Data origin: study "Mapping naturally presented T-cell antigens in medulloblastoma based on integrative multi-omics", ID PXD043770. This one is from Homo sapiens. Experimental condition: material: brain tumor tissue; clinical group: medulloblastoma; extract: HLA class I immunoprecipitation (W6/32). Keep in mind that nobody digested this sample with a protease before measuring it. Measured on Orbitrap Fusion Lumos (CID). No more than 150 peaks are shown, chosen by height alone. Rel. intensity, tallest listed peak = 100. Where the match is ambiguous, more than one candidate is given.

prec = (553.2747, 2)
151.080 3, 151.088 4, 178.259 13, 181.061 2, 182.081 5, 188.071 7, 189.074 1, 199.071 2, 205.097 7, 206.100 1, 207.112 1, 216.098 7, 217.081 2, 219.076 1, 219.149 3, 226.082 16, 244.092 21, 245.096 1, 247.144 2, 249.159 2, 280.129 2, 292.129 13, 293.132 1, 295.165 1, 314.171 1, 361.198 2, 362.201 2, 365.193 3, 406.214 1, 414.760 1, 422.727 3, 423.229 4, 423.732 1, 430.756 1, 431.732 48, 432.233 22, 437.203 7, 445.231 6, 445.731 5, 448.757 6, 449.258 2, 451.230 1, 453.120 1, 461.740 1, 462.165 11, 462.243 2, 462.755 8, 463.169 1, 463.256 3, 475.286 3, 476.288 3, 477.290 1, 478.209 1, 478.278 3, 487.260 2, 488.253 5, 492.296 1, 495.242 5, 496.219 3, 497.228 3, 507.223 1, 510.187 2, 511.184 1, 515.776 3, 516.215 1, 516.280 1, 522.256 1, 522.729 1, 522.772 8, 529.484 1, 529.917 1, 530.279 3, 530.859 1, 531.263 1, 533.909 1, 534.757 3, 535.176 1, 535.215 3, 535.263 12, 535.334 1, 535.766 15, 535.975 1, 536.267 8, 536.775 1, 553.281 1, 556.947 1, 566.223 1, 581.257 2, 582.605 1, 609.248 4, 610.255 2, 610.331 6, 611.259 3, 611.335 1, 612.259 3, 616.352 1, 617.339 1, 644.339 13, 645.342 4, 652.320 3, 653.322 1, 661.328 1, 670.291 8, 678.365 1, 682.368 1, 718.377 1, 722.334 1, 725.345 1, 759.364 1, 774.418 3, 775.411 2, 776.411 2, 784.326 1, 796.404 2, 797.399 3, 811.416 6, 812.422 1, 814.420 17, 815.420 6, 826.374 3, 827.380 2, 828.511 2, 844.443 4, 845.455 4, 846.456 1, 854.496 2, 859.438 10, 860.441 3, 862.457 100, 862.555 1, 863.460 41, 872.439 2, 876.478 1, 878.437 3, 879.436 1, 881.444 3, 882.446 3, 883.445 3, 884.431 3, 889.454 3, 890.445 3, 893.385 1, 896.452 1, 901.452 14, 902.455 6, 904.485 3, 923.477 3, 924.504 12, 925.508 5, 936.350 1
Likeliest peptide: NEPLRGFSW
Posterior probability: 0.99
Other contenders: -
Mods: none; Elemental formula: C51H72N14O14; Error: -0.4 ppm; Backbone bonds with an ion: 5 of 8; Protein's organism: Homo sapiens; Order not fixed by the main ion series: N1-E2, P3-L4, G6-F7
Peak labels: 205.097 = y1 | 292.129 = y2 | 496.219 = y4 | 652.320 = y5 | 862.457 = y7 | 431.732 = y7++ | 244.092 = b2 | 610.331 = b5 | 814.420 = b7 | 901.452 = b8 | 451.230 = b8++ | 478.209 = y4-H2O | 844.443 = y7-H2O | 422.727 = y7-H2O++ | 226.082 = b2-H2O | 437.203 = b4-NH3 | 796.404 = b7-H2O | 797.399 = b7-NH3 | 884.431 = b8-NH3 | 216.098 = a2 | 361.198 = internal-RGF | 206.100 = y1 iso1 | 245.096 = b2 iso1 | 293.132 = y2 iso1 | 432.233 = y7++ iso1 | 611.335 = b5 iso1 | 653.322 = y5 iso1 | 815.420 = b7 iso1 | 863.460 = y7 iso1 | 902.455 = b8 iso1